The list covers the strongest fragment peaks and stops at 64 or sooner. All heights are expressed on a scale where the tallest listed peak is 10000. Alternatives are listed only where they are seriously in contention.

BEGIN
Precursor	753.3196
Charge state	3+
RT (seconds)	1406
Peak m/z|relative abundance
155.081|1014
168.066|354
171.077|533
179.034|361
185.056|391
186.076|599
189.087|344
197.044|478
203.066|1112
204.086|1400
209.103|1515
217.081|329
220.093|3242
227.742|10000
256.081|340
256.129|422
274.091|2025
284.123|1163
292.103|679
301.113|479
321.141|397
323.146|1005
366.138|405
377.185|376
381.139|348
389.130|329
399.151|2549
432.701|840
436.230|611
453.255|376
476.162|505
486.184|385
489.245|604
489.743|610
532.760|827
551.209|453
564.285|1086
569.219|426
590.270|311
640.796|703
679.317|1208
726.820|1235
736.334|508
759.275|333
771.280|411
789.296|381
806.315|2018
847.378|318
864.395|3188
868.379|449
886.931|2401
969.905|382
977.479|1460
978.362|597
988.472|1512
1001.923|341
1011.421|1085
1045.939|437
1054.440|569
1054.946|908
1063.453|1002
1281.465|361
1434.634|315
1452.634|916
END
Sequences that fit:
  AHNLQDGQISDTGDPGEDSTSN [high]
Mods: none | Chemical formula: C88H136N28O42 | Calculated monoisotopic mass: 2256.9367 Da | Precursor mass error: +0.1 ppm | Explained intensity: 58%
Fragment matches: 155.081 -> internal-PG, 171.077 -> internal-ST-H2O, 189.087 -> internal-ST, 203.066 -> y2-NH3, 209.103 -> b2, 217.081 -> internal-DT, 220.093 -> y2, 284.123 -> internal-PGE, 301.113 -> internal-QDG, 321.141 -> y3, 323.146 -> b3, 389.130 -> internal-DTGD, 399.151 -> internal-DPGE, 432.701 -> b8²⁺, 436.230 -> b4, 486.184 -> internal-PGEDS, 489.245 -> b9²⁺, 489.743 -> b9²⁺ iso1, 532.760 -> b10²⁺, 564.285 -> b5, 590.270 -> b11²⁺, 640.796 -> b12²⁺, 679.317 -> b6, 726.820 -> b14²⁺, 736.334 -> b7, 789.296 -> y8-NH3, 806.315 -> y8, 864.395 -> b8, 868.379 -> b17²⁺, 977.479 -> b9, 978.362 -> y10, 1011.421 -> b20-NH3²⁺, 1054.440 -> b21-H2O²⁺, 1054.946 -> b21-H2O²⁺ iso1, 1063.453 -> b21²⁺, 1281.465 -> y13, 1434.634 -> b14-H2O, 1452.634 -> b14

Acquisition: Digestion: trypsin. Fragment ions were generated by HCD.